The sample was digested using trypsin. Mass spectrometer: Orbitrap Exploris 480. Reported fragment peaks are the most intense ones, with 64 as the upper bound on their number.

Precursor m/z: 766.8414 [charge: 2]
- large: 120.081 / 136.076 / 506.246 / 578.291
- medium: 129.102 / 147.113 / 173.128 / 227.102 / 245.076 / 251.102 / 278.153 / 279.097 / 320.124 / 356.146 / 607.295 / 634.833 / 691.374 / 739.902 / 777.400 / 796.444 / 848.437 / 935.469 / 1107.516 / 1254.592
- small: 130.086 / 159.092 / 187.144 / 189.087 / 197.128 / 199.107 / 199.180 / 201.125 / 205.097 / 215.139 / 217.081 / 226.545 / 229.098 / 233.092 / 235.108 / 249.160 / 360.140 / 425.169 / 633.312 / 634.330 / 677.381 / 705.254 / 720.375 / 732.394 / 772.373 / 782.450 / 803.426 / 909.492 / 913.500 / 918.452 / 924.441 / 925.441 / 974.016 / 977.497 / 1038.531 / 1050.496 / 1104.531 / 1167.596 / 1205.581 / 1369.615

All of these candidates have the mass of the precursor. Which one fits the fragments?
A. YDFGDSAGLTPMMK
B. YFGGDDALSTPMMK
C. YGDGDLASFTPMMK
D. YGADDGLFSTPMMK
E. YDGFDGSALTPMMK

Answer: A
How many b and y ions match? 13 for A, 5 for B, 5 for C, 5 for D and 10 for E.

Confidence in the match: 0.99
Explained peaks:
* 136.076 = immonium Y
* 120.081 = immonium F
* 506.246 = y4
* 279.097 = b2
* 777.400 = y7
* 1107.516 = y11
* 251.102 = a2
* 935.469 = y9
* 278.153 = y2
* 607.295 = y5
* 129.102 = y1-H2O
* 147.113 = y1
* 848.437 = y8
* 320.124 = DFG internal
* 1254.592 = y12
* 1050.496 = y10
* 229.098 = PM internal
* 130.086 = y1-NH3
* 205.097 = FG internal
* 199.107 = TP internal
* 1369.615 = y13
* 360.140 = PMM internal
* 720.375 = y6
Another precursor seems to contribute: LTLTWDAVSGQDVK (2+, m/z 766.90): b2 215.139, y8 803.426, y9 918.452, y10 1104.531, y11 1205.581